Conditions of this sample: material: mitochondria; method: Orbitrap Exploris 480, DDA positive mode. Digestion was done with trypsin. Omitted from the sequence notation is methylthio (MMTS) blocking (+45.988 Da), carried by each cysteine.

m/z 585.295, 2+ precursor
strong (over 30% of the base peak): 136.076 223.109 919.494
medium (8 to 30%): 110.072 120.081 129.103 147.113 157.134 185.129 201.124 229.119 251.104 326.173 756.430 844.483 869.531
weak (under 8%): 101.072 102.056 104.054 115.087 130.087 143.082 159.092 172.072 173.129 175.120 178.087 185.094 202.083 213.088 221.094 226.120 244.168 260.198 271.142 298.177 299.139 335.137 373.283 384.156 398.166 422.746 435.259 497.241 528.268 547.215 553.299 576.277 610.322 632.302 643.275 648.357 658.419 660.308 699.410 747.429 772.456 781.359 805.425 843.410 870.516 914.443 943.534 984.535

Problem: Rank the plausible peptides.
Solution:
1) SYYGNPDILK, probability 0.99

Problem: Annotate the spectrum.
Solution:
- 129.10: y1-H2O
- 130.09: y1-NH3
- 136.08: imm Y
- 147.11: y1
- 172.07: GN internal
- 185.09: PD-CO internal
- 201.12: DI-CO internal
- 213.09: PD internal
- 221.09: YG internal
- 223.11: a2
- 229.12: DI internal
- 251.10: b2
- 260.20: y2
- 326.17: PDI internal
- 335.14: YGN internal
- 373.28: y3
- 384.16: YYG internal
- 699.41: y6
- 756.43: y7
- 919.49: y8

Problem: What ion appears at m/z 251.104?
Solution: m/z 251.104 corresponds to b2, i.e. the first 2 residues (SY), charge 1+.

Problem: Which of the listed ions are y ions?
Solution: y1, y2, y3, y6, y7 and y8.

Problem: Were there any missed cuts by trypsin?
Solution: Count: 0.

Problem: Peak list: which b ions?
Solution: b2.